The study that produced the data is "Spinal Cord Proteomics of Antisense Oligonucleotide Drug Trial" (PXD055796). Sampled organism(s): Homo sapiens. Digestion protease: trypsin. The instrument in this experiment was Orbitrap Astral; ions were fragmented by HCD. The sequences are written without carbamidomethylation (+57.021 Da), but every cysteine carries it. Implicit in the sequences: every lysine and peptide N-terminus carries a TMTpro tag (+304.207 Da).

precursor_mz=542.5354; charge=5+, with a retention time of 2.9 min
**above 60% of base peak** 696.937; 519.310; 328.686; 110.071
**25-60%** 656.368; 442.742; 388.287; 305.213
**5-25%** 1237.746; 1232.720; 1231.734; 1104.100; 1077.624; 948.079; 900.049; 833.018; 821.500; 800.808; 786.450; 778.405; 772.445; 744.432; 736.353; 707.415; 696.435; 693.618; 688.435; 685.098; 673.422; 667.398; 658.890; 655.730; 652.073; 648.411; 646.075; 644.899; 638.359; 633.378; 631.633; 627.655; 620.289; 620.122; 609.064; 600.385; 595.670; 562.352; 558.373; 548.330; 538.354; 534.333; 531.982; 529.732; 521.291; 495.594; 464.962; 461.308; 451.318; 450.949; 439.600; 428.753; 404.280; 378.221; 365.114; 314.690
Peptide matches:
* VN[+0.9840]HVEKPPKVESK, 0.99
PTMs: deamidation on N2 | Share of listed intensity explained: 63% | Backbone bonds with an ion: 10 of 12 | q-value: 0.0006 | Taxon: Homo sapiens | Observed mass: 2707.641 Da | Order taken from the database: P8-V10
Assigned peaks: {"b2": 519.310, "y7++": 696.937, "imm(H)": 110.071, "b3++": 328.686, "b5++": 442.742, "intact tag": 305.213, "b3": 656.368, "y7+++": 464.962, "y6++": 648.411, "b6++": 658.890, "y8+++": 609.064, "y2": 538.354, "y1": 451.318, "y10+++": 685.098, "y3": 667.398, "b3-H2O": 638.359, "EK internal": 562.352, "b4++": 378.221, "b1": 404.280, "b6+++": 439.600, "y7-NH3++": 688.435, "y9+++": 652.073, "b11-NH3++": 1077.624, "b7++": 707.415}